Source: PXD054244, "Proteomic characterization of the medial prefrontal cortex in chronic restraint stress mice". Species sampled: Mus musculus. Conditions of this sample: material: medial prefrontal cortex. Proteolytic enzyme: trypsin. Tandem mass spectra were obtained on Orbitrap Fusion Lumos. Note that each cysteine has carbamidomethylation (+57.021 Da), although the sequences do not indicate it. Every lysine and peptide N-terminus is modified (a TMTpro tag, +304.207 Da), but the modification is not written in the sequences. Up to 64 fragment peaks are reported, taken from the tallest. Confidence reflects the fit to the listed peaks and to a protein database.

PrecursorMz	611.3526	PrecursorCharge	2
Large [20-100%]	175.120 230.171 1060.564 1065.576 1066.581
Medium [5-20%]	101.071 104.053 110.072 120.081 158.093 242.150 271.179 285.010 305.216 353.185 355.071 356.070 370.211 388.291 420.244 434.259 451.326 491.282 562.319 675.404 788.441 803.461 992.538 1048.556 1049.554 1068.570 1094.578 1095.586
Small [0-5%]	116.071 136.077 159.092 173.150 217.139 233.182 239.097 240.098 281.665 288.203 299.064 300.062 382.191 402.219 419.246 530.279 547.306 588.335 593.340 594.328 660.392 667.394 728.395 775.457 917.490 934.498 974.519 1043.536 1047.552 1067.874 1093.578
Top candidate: EQLQMLR
Posterior probability: 99%
Other possibilities: nothing close
Modifications: only the fixed ones
Calculated monoisotopic mass: 1220.6872 Da
Mass error: +2.8 ppm
Intensity explained: 29%
Bonds covered: 6 of 6
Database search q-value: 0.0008
Protein's organism: Mus musculus
What each peak is:
175.120 y1
288.203 y2
419.246 y3
547.306 y4
660.392 y5
788.441 y6
434.259 b1
562.319 b2
675.404 b3
803.461 b4
934.498 b5
158.093 y1-NH3
271.179 y2-NH3
402.219 y3-NH3
530.279 y4-NH3
370.211 QLQ internal
101.071 imm Q
104.053 imm M
305.216 intact tag